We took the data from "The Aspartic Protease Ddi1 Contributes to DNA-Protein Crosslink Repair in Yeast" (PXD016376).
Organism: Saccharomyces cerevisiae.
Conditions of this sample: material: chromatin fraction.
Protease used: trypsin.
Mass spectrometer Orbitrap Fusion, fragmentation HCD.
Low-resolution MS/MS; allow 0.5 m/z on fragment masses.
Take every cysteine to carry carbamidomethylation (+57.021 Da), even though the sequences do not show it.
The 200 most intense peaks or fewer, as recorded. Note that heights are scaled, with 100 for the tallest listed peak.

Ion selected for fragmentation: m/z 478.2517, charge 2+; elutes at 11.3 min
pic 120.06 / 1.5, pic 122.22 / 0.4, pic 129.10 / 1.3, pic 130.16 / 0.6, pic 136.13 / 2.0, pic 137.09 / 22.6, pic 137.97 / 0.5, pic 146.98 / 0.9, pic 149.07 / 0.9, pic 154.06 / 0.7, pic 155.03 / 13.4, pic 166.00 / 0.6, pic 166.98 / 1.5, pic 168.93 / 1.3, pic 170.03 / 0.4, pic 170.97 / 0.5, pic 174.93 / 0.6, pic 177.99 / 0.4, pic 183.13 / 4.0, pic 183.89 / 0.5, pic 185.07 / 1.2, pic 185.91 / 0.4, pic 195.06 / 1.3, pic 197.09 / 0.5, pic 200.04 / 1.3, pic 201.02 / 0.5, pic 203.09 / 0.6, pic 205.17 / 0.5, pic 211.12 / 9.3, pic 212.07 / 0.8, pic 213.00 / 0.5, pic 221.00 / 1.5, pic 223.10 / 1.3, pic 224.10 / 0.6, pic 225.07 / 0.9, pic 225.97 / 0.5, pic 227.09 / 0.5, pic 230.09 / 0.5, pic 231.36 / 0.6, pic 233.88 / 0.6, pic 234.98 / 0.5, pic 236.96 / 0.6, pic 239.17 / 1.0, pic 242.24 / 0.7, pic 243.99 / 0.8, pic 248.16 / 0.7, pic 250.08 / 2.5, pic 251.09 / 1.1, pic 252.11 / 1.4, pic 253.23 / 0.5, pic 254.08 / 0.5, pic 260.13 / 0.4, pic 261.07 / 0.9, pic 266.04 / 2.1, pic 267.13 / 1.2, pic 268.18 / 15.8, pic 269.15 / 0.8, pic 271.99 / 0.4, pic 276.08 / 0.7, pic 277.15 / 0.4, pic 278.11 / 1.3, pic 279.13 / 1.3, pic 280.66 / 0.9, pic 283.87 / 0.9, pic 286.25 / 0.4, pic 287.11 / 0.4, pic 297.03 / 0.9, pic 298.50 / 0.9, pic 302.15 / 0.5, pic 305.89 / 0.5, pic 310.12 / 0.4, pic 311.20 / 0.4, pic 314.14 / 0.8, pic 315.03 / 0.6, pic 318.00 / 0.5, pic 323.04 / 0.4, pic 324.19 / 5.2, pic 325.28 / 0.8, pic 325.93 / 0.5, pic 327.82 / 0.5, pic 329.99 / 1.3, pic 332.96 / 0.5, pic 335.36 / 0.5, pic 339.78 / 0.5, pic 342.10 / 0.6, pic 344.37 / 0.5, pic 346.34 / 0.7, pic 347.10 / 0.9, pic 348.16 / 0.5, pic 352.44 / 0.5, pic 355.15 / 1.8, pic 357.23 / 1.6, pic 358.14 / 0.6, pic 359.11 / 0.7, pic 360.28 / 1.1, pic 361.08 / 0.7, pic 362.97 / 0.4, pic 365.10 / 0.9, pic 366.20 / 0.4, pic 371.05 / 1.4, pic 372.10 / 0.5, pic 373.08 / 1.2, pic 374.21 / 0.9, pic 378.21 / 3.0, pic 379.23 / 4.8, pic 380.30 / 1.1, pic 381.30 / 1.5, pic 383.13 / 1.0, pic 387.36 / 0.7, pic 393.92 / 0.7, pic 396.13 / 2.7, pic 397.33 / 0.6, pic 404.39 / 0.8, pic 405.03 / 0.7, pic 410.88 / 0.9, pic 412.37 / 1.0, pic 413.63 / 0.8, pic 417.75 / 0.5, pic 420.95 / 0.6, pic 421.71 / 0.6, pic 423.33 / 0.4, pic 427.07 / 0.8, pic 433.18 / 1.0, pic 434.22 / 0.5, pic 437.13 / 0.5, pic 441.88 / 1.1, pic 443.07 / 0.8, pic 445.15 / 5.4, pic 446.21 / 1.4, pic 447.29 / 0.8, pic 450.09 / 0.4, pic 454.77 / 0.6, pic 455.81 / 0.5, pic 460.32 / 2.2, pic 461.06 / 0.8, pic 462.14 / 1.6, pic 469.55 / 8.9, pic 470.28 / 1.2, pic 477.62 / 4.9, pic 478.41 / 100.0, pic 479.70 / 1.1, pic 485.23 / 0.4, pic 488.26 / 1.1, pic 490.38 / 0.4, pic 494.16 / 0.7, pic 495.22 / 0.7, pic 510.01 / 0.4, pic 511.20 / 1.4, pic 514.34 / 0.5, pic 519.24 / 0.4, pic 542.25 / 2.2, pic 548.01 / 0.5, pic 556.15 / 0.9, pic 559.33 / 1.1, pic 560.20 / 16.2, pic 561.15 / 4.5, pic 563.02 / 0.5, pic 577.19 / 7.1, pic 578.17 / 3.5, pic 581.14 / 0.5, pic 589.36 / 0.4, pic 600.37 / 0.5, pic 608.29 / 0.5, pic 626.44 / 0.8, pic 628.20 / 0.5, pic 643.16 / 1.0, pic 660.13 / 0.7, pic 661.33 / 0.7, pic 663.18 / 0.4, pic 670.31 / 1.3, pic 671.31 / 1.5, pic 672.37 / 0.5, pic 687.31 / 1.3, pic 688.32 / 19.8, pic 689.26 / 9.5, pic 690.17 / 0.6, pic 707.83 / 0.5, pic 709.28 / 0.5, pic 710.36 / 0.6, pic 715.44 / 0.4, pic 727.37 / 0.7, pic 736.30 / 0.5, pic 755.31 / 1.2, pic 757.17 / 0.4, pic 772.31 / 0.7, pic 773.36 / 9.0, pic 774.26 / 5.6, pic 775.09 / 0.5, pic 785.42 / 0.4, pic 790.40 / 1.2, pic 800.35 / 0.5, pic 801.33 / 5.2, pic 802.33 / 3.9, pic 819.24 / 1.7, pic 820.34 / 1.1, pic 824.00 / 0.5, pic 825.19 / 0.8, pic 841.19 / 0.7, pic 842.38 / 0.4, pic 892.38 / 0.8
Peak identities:
155.03 y1
268.18 y2
396.13 y3
445.15 b3
560.20 b4
688.32 b5
801.33 b6
137.09 y1-H2O
250.08 y2-H2O
378.21 y3-H2O
379.23 y3-NH3
542.25 b4-H2O
302.15 a2
469.55 precursor-H2O++
136.13 immonium Y
380.30 y3-NH3 isotope
446.21 b3 isotope
561.15 b4 isotope
689.26 b5 isotope
Ranking:
1. R[Label:13C(6)15N(4)]YDDQLK[Label:13C(6)15N(2)] 99%
Monoisotopic mass: 954.4890 Da
Precursor mass error: -0.1 ppm
Explained intensity: 33%
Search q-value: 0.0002
Source protein: 26S proteasome subunit RPT4 (RPT4, P53549)
Species: Saccharomyces cerevisiae
Neutral mass: 954.489 Da